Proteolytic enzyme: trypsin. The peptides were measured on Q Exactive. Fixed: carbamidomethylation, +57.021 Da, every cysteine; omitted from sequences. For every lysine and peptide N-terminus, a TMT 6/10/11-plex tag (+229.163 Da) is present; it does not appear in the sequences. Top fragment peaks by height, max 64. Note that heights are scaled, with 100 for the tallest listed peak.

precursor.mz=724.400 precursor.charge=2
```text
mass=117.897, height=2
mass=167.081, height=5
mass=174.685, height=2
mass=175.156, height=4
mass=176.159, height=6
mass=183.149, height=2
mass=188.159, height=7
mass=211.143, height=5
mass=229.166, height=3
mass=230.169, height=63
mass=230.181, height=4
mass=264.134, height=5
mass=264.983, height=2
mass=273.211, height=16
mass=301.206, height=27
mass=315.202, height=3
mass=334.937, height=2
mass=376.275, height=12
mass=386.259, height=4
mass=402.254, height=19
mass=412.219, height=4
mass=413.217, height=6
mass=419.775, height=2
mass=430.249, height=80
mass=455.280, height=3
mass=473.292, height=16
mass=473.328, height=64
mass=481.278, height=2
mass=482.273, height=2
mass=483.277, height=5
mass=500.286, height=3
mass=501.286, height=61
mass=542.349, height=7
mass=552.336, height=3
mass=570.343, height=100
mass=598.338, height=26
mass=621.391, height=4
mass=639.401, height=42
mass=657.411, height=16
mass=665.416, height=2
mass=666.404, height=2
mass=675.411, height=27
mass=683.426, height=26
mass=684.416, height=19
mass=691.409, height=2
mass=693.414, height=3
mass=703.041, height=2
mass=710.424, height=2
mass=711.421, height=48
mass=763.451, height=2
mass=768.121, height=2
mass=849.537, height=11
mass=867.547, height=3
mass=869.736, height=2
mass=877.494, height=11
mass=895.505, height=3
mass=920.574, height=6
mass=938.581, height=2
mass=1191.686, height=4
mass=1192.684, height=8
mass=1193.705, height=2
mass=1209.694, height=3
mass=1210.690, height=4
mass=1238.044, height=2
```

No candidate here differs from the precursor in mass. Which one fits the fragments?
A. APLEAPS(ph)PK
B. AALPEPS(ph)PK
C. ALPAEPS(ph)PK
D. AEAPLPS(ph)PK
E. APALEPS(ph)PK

D
Per candidate, the matched b and y ions number 4 for A, 4 for B, 4 for C, 7 for D and 4 for E.

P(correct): 0.99
Marked peaks: 183.149 = int PL-CO, 211.143 = int PL, 230.169 = cleaved tag, 273.211 = a1, 301.206 = b1, 376.275 = y1, 402.254 = a2, 430.249 = b2, 473.292 = a3, 473.328 = y2, 483.277 = b3-H2O, 501.286 = b3, 542.349 = y3-H3PO4, 570.343 = a4, 598.338 = b4, 639.401 = y4-H3PO4, 675.411 = prec-H3PO4²⁺, 683.426 = a5, 693.414 = b5-H2O, 711.421 = b5, 849.537 = y6-H3PO4, 877.494 = b7-H3PO4, 920.574 = y7-H3PO4